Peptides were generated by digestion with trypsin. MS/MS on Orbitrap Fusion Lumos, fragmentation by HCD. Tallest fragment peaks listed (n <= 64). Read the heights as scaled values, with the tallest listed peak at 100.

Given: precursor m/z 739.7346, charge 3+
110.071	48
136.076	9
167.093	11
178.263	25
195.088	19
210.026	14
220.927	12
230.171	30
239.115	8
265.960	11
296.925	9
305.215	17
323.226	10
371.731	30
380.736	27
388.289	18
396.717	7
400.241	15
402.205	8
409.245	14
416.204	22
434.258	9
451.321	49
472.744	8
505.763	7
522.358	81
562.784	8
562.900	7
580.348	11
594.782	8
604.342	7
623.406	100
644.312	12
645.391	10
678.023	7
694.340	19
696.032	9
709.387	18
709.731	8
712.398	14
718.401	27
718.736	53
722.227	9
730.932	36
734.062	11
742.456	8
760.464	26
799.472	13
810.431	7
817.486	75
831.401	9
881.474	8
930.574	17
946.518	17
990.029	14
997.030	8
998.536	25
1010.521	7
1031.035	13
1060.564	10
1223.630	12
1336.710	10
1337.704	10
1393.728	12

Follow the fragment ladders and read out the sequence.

For precursor m/z 739.7346 and charge 3+: neutral mass 2216.182 Da.

y series (read from the C-terminus; start 19.018, water plus a proton):
y1 451.321: +432.303 = K(+304.21)
y2 522.358: +71.037 = A
y3 623.406: +101.048 = T
y4 760.464: +137.058 = H
y5 817.486: +57.022 = G
y6 930.574: +113.088 = L/I
y ion 1336.710: +406.136 = residues left unassigned
MH+ exceeds the last y ion by 880.48, corresponding to residues left unassigned

b ions read from the N-terminal end; the starting point is a proton (1.007):
b2 580.348: +579.341 = a gap that could be K(+304.21) + M(+15.99)
b3 709.387: +129.039 = E
b4 810.431: +101.044 = T
b5 881.474: +71.043 = A
b6 1010.521: +129.047 = E

The complement of y 930.574 lies 277.10 from b 1010.521: a gap that could be N + Y

Partial sequence: (579.341 Da)ETAE(277.10 Da)LGHTAK(tmtpro). Any L could be I.

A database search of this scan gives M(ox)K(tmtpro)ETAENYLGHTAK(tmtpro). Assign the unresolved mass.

M(ox)K(tmtpro) accounts for the 579.341 gap (calc. 579.338).
NY accounts for the 277.10 gap (calc. 277.106).
The whole peptide comes to 2216.176 Da, against 2216.182 measured.

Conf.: secure
Labelled peaks: y1+ +K(tmtpro) 451.321; y2+ +A 522.358; y3+ +T 623.406; y4+ +H 760.464; y4++ 380.736; y5+ +G 817.486; y5++ 409.245; y6+ +L 930.574; y8++ +NY 604.342; y9+ +E 1336.710; b2+ +M(ox)K(tmtpro) 580.348; b3+ +E 709.387; b4+ +T 810.431; b5+ +A 881.474; b6+ +E 1010.521; b6++ 505.763; b7++ +N 562.784; b8++ +Y 644.312; y4-H2O+ 742.456; y4-H2O++ 371.731; y5-H2O+ 799.472; y5-H2O++ 400.241; b3-CH4SO+ 645.391; b4-H2O++ 396.717; b6-CH4SO+ 946.518; b7-CH4SO+ 1060.564; b8-CH4SO+ 1223.630; b10-CH4SO+ 1393.728; prec-CH4SO+++ 718.401; prec-NH3+++ 734.062; int. GH-CO 167.093; int. GH 195.088; int. HT 239.115; imm. H 110.071; imm. Y 136.076; intact tag 305.215; prec-CH4SO+++ iso1 718.736; y9+ iso1 1337.704